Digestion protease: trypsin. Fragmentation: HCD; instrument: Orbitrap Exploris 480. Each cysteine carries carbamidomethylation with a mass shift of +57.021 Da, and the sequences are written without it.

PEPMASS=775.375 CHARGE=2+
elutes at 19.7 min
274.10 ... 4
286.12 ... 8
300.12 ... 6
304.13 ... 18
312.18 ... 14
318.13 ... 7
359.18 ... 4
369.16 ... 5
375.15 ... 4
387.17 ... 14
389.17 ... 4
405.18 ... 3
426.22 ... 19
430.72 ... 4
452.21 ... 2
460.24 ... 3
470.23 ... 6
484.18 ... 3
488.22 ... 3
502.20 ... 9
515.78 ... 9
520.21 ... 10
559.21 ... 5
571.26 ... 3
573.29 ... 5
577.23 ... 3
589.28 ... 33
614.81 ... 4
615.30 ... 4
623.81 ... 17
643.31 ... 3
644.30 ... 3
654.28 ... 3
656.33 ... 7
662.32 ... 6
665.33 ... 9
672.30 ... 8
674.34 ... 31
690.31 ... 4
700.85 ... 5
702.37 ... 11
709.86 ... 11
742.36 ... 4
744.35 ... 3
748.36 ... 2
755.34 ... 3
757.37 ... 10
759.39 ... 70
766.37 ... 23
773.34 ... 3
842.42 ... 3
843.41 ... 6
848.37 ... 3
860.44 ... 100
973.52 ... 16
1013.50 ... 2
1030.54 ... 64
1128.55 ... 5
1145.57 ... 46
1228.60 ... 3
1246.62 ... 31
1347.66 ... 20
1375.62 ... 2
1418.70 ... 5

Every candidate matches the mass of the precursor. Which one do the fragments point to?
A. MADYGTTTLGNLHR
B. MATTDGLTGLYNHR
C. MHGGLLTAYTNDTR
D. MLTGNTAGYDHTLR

B

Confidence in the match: almost certain, 99%
Assigned peaks: 274.10 TDG internal, 286.12 b_3-H2O, 300.12 TTD-H2O internal, 304.13 b_3, 312.18 y_2, 318.13 TTD internal, 375.15 TTDG internal, 387.17 b_4-H2O, 389.17 ATTD internal, 405.18 b_4, 426.22 y_3, 430.72 y_7++, 502.20 b_5-H2O, 515.78 y_9++, 520.21 b_5, 573.29 y_10++, 577.23 b_6, 589.28 y_4, 614.81 y_11-H2O++, 615.30 y_11-NH3++, 623.81 y_11++, 662.32 a_7, 665.33 y_12-H2O++, 672.30 b_7-H2O, 674.34 y_12++, 690.31 b_7, 700.85 y_13-H2O++, 702.37 y_5, 709.86 y_13++, 742.36 y_6-NH3, 759.39 y_6, 766.37 parent-H2O++, 842.42 y_7-H2O, 843.41 y_7-NH3, 848.37 b_9, 860.44 y_7, 973.52 y_8, 1030.54 y_9, 1128.55 y_10-NH3, 1145.57 y_10, 1228.60 y_11-H2O, 1246.62 y_11, 1347.66 y_12, 1375.62 b_13, 1418.70 y_13